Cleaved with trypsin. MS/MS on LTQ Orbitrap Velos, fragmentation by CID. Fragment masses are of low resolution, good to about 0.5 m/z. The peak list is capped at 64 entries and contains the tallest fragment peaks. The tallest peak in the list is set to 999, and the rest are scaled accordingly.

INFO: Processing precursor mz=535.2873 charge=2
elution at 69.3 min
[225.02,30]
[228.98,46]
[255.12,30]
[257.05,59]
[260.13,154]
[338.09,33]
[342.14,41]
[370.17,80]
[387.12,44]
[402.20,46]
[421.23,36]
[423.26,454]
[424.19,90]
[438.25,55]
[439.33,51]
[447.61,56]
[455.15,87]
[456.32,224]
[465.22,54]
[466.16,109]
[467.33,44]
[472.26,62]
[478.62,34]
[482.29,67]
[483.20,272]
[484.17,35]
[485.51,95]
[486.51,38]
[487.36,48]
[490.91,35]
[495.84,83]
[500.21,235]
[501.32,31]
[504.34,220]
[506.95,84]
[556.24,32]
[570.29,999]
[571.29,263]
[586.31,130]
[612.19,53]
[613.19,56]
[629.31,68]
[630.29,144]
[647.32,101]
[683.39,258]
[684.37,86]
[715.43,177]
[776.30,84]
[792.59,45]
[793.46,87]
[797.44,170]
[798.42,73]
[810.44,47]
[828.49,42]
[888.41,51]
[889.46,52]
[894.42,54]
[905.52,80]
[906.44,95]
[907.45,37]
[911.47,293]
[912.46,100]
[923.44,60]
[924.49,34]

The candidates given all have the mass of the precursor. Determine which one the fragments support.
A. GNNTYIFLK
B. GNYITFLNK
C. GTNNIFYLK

Answer C: GTNNIFYLK.

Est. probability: 99%
Marked peaks: b3-18 = 255.12, y2 = 260.13, y5^2+ = 342.14, b4-17 = 370.17, b4 = 387.12, y3 = 423.26, y3 isotope = 424.19, y7^2+ = 456.32, a5 = 472.26, b5-18 = 482.29, b5-17 = 483.20, b5-17 isotope = 484.17, b5 = 500.21, b5 isotope = 501.32, y8^2+ = 506.95, y4 = 570.29, y4 isotope = 571.29, b6-18 = 629.31, b6-17 = 630.29, b6 = 647.32, y5 = 683.39, y5 isotope = 684.37, y6 = 797.44, y6 isotope = 798.42, b7 = 810.44, y7-17 = 894.42, b8-18 = 905.52, b8-17 = 906.44, b8-17 isotope = 907.45, y7 = 911.47, y7 isotope = 912.46, b8 = 923.44, b8 isotope = 924.49